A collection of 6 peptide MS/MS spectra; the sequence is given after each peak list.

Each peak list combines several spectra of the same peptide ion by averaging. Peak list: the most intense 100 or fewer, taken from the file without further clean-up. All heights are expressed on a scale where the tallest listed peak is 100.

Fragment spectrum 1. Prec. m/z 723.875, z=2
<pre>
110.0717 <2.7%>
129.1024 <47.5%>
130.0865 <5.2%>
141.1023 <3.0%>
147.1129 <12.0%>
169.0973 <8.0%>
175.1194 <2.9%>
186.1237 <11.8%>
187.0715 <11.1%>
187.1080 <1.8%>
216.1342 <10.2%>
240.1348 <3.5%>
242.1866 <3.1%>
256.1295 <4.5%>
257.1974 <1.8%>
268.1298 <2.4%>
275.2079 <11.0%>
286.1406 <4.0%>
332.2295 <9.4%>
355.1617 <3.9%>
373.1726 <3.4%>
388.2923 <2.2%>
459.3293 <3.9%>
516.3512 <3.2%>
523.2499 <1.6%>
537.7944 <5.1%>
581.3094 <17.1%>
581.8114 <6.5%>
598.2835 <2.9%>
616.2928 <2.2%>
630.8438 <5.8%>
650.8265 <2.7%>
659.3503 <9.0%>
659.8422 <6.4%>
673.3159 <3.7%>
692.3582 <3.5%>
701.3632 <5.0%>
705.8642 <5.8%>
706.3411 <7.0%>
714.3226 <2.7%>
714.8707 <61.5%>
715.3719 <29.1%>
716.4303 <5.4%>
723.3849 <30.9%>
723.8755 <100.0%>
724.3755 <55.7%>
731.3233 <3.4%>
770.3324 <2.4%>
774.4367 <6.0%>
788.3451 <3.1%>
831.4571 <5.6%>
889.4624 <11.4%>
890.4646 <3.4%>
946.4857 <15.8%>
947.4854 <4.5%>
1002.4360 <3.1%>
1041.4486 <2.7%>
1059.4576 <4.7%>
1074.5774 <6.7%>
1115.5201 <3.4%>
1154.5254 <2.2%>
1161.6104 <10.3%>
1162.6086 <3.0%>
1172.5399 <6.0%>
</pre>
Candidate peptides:
1. EGVSKDDAE[Carbamidomethyl]ALKK (very likely, 85%)
2. EGVSKDD[Carbamidomethyl]AEALKK (long shot, 10%)
The peaks do not settle the modification site.
Modifications: carbamidomethylation on E9
Molecular formula: C60H103N17O24
Source protein: Large ribosomal subunit protein bL12 (rplL, P0A7K2)
Location: 97-109
Ions assigned under the best match:
  129.1024 y1-H2O
  130.0865 y1-NH3
  147.1129 y1
  169.0973 int VS-H2O
  187.0715 b2
  187.1080 int VS
  216.1342 int SK
  242.1866 int LK
  257.1974 y2-H2O
  268.1298 b3-H2O
  275.2079 y2
  286.1406 b3
  355.1617 b4-H2O
  373.1726 b4
  388.2923 y3
  459.3293 y4
  537.7944 y9²⁺
  581.3094 y10²⁺
  581.8114 y10²⁺ iso1
  598.2835 b6-H2O
  616.2928 b6
  630.8438 y11²⁺
  650.8265 b12²⁺
  659.3503 y12²⁺
  659.8422 y12²⁺ iso1
  714.8707 parent-H2O²⁺
  715.3719 parent-H2O²⁺ iso1
  716.4303 y6
  723.8755 parent²⁺
  724.3755 parent²⁺ iso1
  731.3233 b7
  831.4571 y7
  946.4857 y8
  947.4854 y8 iso1
  1041.4486 b10-H2O
  1059.4576 b10
  1074.5774 y9
  1154.5254 b11-H2O
  1161.6104 y10
  1162.6086 y10 iso1
  1172.5399 b11

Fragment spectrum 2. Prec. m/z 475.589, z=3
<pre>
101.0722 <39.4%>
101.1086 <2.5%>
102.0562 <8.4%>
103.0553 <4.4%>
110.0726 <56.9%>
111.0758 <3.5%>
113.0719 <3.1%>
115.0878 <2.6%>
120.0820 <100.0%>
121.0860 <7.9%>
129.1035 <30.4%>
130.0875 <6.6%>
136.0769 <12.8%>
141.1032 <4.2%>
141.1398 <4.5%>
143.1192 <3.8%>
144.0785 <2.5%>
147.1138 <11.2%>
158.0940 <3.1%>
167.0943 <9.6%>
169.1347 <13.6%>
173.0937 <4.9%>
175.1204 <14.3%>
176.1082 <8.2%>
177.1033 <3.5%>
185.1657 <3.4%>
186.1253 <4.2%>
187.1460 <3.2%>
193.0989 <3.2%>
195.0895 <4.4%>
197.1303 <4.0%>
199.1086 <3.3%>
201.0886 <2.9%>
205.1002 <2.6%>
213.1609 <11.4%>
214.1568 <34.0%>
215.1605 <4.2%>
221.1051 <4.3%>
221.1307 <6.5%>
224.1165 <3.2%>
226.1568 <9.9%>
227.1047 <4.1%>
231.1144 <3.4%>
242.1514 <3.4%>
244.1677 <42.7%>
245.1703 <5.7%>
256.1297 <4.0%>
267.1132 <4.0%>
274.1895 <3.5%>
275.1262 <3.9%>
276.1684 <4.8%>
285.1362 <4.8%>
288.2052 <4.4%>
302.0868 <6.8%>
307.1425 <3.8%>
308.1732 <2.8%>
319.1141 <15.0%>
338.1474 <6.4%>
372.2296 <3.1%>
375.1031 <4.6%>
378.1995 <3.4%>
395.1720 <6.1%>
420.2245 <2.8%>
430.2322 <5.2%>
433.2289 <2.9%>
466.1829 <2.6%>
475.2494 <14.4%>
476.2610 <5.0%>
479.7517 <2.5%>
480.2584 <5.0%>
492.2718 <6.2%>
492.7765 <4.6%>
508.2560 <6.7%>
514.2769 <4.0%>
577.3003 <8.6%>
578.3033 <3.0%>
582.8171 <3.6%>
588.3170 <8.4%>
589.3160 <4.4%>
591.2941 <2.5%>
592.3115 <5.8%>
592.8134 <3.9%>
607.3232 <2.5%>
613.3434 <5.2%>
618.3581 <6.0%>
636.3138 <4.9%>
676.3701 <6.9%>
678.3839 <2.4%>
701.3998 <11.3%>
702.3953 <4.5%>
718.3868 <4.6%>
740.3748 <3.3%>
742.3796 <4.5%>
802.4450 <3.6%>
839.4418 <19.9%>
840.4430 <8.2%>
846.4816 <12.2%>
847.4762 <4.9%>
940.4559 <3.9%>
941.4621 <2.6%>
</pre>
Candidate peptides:
1. [Carbamidomethyl]-ALAEHGIVFGEPK (near certain, 98%)
Modifications: carbamidomethylation on the N-terminus
Molecular formula: C65H101N17O19
Source protein: Dihydrolipoyl dehydrogenase (lpdA, P0A9P0)
Location: 68-80
Ions assigned:
  101.0722 a1
  101.1086 immonium K
  102.0562 immonium E
  110.0726 immonium H
  111.0758 immonium H iso1
  120.0820 immonium F
  121.0860 immonium F iso1
  129.1035 y1-H2O
  130.0875 y1-NH3
  147.1138 y1
  167.0943 int HG-CO
  173.0937 int AE-CO
  177.1033 int FG-CO
  185.1657 int IV-CO
  195.0895 int HG
  199.1086 int EP-CO
  201.0886 int AE
  205.1002 int FG
  213.1609 int IV
  214.1568 a2
  215.1605 a2 iso1
  226.1568 y2-H2O
  227.1047 int EP
  242.1514 b2
  244.1677 y2
  245.1703 y2 iso1
  267.1132 int EH
  308.1732 int HGI
  338.1474 int AEH
  395.1720 int AEHG
  430.2322 y4
  492.2718 y9²⁺
  492.7765 y9²⁺ iso1
  577.3003 y5
  578.3033 y5 iso1
  592.3115 y11²⁺
  592.8134 y11²⁺ iso1
  636.3138 b6
  676.3701 y6
  846.4816 y8
  847.4762 y8 iso1

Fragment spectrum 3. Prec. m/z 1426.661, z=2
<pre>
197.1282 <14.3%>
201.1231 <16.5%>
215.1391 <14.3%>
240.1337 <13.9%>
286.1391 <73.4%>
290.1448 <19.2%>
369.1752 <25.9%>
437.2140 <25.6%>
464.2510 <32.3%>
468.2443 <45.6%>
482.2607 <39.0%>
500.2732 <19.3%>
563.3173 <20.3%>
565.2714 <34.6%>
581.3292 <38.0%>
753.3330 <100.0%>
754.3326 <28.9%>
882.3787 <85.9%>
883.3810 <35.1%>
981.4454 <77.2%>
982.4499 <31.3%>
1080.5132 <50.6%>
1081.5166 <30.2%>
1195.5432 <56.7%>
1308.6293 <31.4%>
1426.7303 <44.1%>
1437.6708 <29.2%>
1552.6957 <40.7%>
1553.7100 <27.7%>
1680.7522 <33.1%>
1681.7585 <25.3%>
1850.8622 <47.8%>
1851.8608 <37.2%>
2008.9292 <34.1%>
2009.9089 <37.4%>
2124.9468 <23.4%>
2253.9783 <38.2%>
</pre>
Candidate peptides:
1. EGVITVEDGTGLQ[Deamidated]DELDVVEGMQFDR (near certain, 99%)
Modifications: deamidation on Q13
Molecular formula: C120H190N30O48S
Source protein: Chaperonin GroEL (groEL, P0A6F5)
Location: 172-197
Ions assigned:
  197.1282 int IT-H2O
  201.1231 int TV
  215.1391 int IT
  286.1391 b3
  290.1448 y2
  437.2140 y3
  482.2607 b5-H2O
  500.2732 b5
  565.2714 y4
  581.3292 b6-H2O
  753.3330 y6
  754.3326 y6 iso1
  882.3787 y7
  883.3810 y7 iso1
  981.4454 y8
  982.4499 y8 iso1
  1080.5132 y9
  1081.5166 y9 iso1
  1195.5432 y10
  1308.6293 y11
  1437.6708 y12
  1552.6957 y13
  1553.7100 y13 iso1
  2124.9468 y19
  2253.9783 y20

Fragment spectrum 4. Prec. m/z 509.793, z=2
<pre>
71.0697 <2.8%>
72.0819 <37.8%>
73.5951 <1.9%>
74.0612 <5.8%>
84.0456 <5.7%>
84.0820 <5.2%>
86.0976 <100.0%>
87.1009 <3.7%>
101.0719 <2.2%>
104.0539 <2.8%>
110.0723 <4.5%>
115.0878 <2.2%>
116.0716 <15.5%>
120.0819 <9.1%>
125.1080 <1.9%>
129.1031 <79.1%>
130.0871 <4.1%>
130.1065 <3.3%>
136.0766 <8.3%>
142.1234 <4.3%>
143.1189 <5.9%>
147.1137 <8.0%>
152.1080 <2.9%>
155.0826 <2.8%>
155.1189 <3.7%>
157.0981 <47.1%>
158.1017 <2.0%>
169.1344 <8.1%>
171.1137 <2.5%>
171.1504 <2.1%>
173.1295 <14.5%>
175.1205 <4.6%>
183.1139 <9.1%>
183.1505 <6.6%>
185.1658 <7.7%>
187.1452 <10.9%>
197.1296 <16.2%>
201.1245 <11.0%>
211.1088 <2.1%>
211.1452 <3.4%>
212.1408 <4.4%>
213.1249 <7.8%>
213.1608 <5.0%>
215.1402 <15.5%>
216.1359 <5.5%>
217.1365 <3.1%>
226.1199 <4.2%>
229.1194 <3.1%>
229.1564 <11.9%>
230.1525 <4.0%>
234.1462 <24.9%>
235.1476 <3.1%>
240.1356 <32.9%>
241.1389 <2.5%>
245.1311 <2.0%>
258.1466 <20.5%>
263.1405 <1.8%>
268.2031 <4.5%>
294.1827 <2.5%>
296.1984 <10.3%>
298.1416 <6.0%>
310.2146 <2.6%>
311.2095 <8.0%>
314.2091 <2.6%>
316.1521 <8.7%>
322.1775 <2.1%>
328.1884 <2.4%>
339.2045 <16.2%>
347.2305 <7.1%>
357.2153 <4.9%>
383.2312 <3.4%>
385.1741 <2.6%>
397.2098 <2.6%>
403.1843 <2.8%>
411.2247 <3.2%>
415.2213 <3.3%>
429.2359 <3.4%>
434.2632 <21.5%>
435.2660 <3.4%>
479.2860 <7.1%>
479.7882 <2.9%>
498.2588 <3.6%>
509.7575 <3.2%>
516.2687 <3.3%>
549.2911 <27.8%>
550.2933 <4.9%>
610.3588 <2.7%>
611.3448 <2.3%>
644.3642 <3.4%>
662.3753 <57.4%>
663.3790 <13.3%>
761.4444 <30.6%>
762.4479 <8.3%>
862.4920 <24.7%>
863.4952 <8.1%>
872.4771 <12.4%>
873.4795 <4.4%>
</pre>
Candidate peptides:
1. [Carbamyl]-LTVLDSLSK (near certain, 99%)
Modifications: carbamylation on the N-terminus
Molecular formula: C44H79N11O16
Source protein: Phosphoglycerate kinase (pgk, P0A799)
Location: 198-206
Ions assigned:
  72.0819 immonium V
  74.0612 immonium T
  84.0820 immonium K-NH3
  86.0976 immonium L/I
  87.1009 immonium L/I iso1
  129.1031 a1
  130.0871 y1-NH3
  130.1065 a1 iso1
  147.1137 y1
  157.0981 b1
  158.1017 b1 iso1
  173.1295 int TV-CO
  183.1139 int TV-H2O
  185.1658 int VL-CO
  201.1245 int TV
  213.1608 int VL
  216.1359 y2-H2O
  229.1194 int LD
  230.1525 a2
  234.1462 y2
  235.1476 y2 iso1
  240.1356 b2-H2O
  241.1389 b2-H2O iso1
  258.1466 b2
  296.1984 int TVL-H2O
  298.1416 int LDS-H2O
  314.2091 int TVL
  316.1521 int LDS
  328.1884 int VLD
  339.2045 b3-H2O
  347.2305 y3
  357.2153 b3
  403.1843 int DSLS
  415.2213 int VLDS
  429.2359 int TVLD
  434.2632 y4
  435.2660 y4 iso1
  549.2911 y5
  550.2933 y5 iso1
  644.3642 y6-H2O
  662.3753 y6
  663.3790 y6 iso1
  761.4444 y7
  762.4479 y7 iso1
  862.4920 y8
  863.4952 y8 iso1
  872.4771 b8
  873.4795 b8 iso1

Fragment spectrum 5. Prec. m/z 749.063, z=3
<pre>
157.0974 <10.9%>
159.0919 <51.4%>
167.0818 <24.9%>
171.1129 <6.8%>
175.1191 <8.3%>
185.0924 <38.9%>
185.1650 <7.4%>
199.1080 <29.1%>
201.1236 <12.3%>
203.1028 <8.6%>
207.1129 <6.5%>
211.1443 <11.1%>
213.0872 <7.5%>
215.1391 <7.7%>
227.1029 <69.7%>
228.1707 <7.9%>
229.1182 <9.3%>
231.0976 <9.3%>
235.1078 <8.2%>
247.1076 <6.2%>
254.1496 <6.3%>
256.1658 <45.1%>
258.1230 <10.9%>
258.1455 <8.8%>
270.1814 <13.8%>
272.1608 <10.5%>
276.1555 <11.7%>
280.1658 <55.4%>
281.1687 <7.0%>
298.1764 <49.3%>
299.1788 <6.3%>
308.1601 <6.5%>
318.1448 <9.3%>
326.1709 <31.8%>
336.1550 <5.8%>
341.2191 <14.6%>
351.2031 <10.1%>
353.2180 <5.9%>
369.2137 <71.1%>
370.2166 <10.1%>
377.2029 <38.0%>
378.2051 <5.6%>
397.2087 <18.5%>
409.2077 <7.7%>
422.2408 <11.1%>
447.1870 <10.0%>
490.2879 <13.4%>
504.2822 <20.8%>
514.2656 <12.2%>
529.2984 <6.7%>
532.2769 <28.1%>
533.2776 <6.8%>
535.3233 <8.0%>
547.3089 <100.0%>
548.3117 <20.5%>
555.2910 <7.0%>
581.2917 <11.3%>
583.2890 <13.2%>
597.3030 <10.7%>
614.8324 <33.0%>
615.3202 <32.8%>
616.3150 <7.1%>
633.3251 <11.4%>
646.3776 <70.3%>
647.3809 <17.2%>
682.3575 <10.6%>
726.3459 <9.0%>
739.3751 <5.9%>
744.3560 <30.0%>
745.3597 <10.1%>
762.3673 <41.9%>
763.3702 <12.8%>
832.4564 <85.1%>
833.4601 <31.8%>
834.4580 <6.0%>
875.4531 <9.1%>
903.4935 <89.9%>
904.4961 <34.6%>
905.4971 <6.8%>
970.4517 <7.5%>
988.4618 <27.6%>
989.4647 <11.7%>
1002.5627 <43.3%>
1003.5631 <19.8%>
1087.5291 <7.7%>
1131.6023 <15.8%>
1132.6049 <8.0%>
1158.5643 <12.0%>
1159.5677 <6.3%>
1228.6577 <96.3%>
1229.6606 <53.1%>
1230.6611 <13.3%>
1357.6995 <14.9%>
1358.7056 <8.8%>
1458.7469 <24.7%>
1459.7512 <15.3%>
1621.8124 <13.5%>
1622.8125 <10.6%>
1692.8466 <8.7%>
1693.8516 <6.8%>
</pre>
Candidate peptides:
1. [Carbamyl]-VIPSIAYTEPEVAWVGLTEK (near certain, 99%)
Modifications: carbamylation on the N-terminus
Molecular formula: C104H161N23O32
Source protein: Dihydrolipoyl dehydrogenase (lpdA, P0A9P0)
Location: 346-365
Ions assigned:
  157.0974 int VG
  159.0919 immonium W
  167.0818 int PS-H2O
  171.1129 int VA
  185.0924 int PS
  199.1080 int EP-CO
  201.1236 int SI
  203.1028 int TE-CO
  207.1129 int AY-CO
  211.1443 int IP
  213.0872 int TE-H2O
  215.1391 int LT
  227.1029 int EP
  228.1707 a2
  229.1182 int EV
  231.0976 int TE
  235.1078 int AY
  254.1496 int SIA-H2O
  256.1658 b2
  258.1230 int AW
  258.1455 y2-H2O
  270.1814 int VGL
  272.1608 int SIA
  276.1555 y2
  280.1658 int IPS-H2O
  281.1687 int IPS-H2O iso1
  298.1764 int IPS
  299.1788 int IPS iso1
  308.1601 int PEV-H2O
  318.1448 int AYT-H2O
  326.1709 int PEV
  336.1550 int AYT
  353.2180 b3
  369.2137 int PSIA
  370.2166 int PSIA iso1
  377.2029 y3
  378.2051 y3 iso1
  397.2087 int PEVA
  422.2408 b4-H2O
  490.2879 y4
  529.2984 y5-H2O
  532.2769 int PSIAY
  533.2776 int PSIAY iso1
  535.3233 b5-H2O
  547.3089 y5
  548.3117 y5 iso1
  583.2890 int PEVAW
  614.8324 y11²⁺
  633.3251 int PSIAYT
  646.3776 y6
  647.3809 y6 iso1
  682.3575 int PEVAWV
  832.4564 y7
  833.4601 y7 iso1
  834.4580 y7 iso2
  903.4935 y8
  904.4961 y8 iso1
  905.4971 y8 iso2
  1002.5627 y9
  1003.5631 y9 iso1
  1131.6023 y10
  1132.6049 y10 iso1
  1228.6577 y11
  1229.6606 y11 iso1
  1230.6611 y11 iso2
  1357.6995 y12
  1358.7056 y12 iso1
  1458.7469 y13
  1459.7512 y13 iso1
  1621.8124 y14
  1622.8125 y14 iso1
  1692.8466 y15
  1693.8516 y15 iso1

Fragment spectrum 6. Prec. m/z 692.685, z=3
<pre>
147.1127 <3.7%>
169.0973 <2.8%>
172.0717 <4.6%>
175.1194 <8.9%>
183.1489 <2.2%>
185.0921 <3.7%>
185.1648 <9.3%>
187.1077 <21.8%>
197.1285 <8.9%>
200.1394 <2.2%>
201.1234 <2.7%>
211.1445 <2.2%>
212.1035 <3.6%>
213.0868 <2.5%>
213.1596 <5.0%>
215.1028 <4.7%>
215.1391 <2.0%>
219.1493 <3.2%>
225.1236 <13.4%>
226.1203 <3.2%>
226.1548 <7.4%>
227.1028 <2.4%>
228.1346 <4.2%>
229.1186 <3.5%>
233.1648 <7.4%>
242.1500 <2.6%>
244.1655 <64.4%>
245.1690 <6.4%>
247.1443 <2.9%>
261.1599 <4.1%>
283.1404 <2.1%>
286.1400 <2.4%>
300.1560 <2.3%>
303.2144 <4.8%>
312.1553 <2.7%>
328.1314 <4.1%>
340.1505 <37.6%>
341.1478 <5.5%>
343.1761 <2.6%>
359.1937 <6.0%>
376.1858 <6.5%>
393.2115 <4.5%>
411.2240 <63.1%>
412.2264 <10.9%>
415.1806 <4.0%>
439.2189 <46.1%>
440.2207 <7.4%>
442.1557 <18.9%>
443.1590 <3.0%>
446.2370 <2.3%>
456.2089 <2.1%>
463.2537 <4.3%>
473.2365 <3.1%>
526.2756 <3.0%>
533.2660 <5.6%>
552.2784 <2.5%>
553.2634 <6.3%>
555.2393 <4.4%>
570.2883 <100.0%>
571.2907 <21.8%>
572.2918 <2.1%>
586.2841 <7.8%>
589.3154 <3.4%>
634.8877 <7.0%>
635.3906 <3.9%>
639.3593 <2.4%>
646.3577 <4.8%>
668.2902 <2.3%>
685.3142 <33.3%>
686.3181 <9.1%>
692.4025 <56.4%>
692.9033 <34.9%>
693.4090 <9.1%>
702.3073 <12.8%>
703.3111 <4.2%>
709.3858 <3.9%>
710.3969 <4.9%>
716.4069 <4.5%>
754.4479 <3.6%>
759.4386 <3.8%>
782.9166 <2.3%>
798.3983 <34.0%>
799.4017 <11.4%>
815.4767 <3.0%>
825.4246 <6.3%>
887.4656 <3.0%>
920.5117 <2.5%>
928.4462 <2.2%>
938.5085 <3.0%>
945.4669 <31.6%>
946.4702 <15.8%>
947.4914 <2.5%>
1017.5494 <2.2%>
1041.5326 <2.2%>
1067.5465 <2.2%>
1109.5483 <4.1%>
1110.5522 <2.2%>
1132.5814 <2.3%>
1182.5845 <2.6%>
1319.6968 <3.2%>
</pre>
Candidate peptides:
1. DLYQRQLDVFLDPNDPK (near certain, 99%)
Modifications: none
Molecular formula: C93H142N24O30
Source protein: Respiratory nitrate reductase 1 beta chain (narH, P11349)
Location: 291-307
Ions assigned:
  147.1127 y1
  201.1234 a2
  226.1548 y2-H2O
  229.1186 b2
  244.1655 y2
  245.1690 y2 iso1
  359.1937 y3
  376.1858 int FLD
  440.2207 int LDPN
  442.1557 int DPND
  443.1590 int DPND iso1
  456.2089 y4-NH3
  473.2365 y4
  552.2784 y5-H2O
  553.2634 y5-NH3
  570.2883 y5
  571.2907 y5 iso1
  572.2918 y5 iso2
  668.2902 y6-NH3
  685.3142 y6
  686.3181 y6 iso1
  798.3983 y7
  799.4017 y7 iso1
  928.4462 y8-NH3
  945.4669 y8
  946.4702 y8 iso1

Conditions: The origin of the sample is Escherichia coli. Fragmentation mode: HCD.